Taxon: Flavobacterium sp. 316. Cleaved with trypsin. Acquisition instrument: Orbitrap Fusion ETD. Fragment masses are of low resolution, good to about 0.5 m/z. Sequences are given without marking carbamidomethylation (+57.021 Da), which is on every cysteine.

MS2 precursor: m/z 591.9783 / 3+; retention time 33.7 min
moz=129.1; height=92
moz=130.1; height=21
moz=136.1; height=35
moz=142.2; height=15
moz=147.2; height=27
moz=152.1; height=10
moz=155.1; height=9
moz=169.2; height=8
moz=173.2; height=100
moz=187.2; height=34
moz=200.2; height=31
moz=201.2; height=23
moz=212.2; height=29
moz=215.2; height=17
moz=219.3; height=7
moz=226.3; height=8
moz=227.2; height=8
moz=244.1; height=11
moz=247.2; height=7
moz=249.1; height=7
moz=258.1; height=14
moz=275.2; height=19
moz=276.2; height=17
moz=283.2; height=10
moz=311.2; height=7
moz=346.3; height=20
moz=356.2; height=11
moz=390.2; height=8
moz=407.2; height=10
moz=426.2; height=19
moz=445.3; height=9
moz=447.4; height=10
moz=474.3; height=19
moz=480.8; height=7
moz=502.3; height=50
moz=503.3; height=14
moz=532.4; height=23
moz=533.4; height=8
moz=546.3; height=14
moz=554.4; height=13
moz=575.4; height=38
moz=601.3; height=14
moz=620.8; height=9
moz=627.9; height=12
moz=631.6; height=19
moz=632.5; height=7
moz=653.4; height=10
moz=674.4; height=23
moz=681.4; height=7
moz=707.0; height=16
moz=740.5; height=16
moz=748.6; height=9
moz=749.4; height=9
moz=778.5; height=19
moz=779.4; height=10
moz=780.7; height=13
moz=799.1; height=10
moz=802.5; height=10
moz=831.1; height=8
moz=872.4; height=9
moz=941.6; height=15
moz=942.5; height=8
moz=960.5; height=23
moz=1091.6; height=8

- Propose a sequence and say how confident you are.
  {"LTM(+15.99)GDGNKYFVSVAKK": "very strong, 99%"}

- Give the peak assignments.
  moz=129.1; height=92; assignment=y(1)-H2O
moz=130.1; height=21; assignment=unassigned
moz=136.1; height=35; assignment=immonium Y
moz=142.2; height=15; assignment=unassigned
moz=147.2; height=27; assignment=y(1)
moz=152.1; height=10; assignment=unassigned
moz=155.1; height=9; assignment=unassigned
moz=169.2; height=8; assignment=unassigned
moz=173.2; height=100; assignment=unassigned
moz=187.2; height=34; assignment=a(2)
moz=200.2; height=31; assignment=unassigned
moz=201.2; height=23; assignment=unassigned
moz=212.2; height=29; assignment=unassigned
moz=215.2; height=17; assignment=b(2)
moz=219.3; height=7; assignment=unassigned
moz=226.3; height=8; assignment=unassigned
moz=227.2; height=8; assignment=unassigned
moz=244.1; height=11; assignment=unassigned
moz=247.2; height=7; assignment=unassigned
moz=249.1; height=7; assignment=unassigned
moz=258.1; height=14; assignment=unassigned
moz=275.2; height=19; assignment=y(2)
moz=276.2; height=17; assignment=unassigned
moz=283.2; height=10; assignment=unassigned
moz=311.2; height=7; assignment=unassigned
moz=346.3; height=20; assignment=y(3)
moz=356.2; height=11; assignment=unassigned
moz=390.2; height=8; assignment=unassigned
moz=407.2; height=10; assignment=unassigned
moz=426.2; height=19; assignment=unassigned
moz=445.3; height=9; assignment=y(4)
moz=447.4; height=10; assignment=unassigned
moz=474.3; height=19; assignment=unassigned
moz=480.8; height=7; assignment=unassigned
moz=502.3; height=50; assignment=unassigned
moz=503.3; height=14; assignment=unassigned
moz=532.4; height=23; assignment=y(5)
moz=533.4; height=8; assignment=y(5) isotope
moz=546.3; height=14; assignment=unassigned
moz=554.4; height=13; assignment=unassigned
moz=575.4; height=38; assignment=unassigned
moz=601.3; height=14; assignment=unassigned
moz=620.8; height=9; assignment=y(11)++
moz=627.9; height=12; assignment=unassigned
moz=631.6; height=19; assignment=unassigned
moz=632.5; height=7; assignment=unassigned
moz=653.4; height=10; assignment=unassigned
moz=674.4; height=23; assignment=unassigned
moz=681.4; height=7; assignment=unassigned
moz=707.0; height=16; assignment=y(13)++
moz=740.5; height=16; assignment=unassigned
moz=748.6; height=9; assignment=unassigned
moz=749.4; height=9; assignment=unassigned
moz=778.5; height=19; assignment=y(7)
moz=779.4; height=10; assignment=y(7) isotope
moz=780.7; height=13; assignment=y(14)++
moz=799.1; height=10; assignment=unassigned
moz=802.5; height=10; assignment=unassigned
moz=831.1; height=8; assignment=y(15)++
moz=872.4; height=9; assignment=unassigned
moz=941.6; height=15; assignment=y(8)
moz=942.5; height=8; assignment=y(8) isotope
moz=960.5; height=23; assignment=unassigned
moz=1091.6; height=8; assignment=unassigned

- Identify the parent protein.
  Uncharacterized protein (NU08_0039, A0A444W4F6, Flavobacterium anhuiense), residues 159 to 174; the same sequence is also encoded elsewhere (other genes: 1).

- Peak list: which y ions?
  y1, y2, y3, y4, y5, y7, y8, y11, y13, y14 and y15.

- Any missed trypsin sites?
  The missed-cleavage count is 2, with no cut after K8 and K15.

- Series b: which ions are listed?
  b2.